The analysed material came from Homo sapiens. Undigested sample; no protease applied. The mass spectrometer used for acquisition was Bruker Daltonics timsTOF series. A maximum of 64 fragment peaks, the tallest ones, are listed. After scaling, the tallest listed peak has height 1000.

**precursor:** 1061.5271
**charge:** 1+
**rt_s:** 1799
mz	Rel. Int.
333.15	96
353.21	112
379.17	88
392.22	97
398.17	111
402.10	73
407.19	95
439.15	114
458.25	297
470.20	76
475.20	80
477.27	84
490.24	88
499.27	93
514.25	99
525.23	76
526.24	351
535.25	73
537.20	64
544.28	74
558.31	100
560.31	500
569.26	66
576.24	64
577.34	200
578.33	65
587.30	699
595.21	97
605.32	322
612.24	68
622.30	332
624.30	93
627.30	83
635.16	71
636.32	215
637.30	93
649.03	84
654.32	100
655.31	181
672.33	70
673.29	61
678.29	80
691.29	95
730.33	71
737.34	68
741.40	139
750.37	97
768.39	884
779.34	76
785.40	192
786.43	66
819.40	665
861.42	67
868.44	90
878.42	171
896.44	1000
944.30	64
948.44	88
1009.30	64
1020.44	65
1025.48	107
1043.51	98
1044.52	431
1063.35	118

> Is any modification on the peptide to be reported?
None.

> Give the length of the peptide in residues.
8 residues.

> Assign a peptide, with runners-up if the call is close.
LEKSFYQF, probability 0.99

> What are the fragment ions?
819.40 y6
948.44 y7 +E
458.25 b4
605.32 b5 +F
768.39 b6 +Y
896.44 b7 +Q
673.29 y5-H2O
750.37 b6-H2O
577.34 a5
868.44 a7
1043.51 p-H2O
398.17 internal-SFY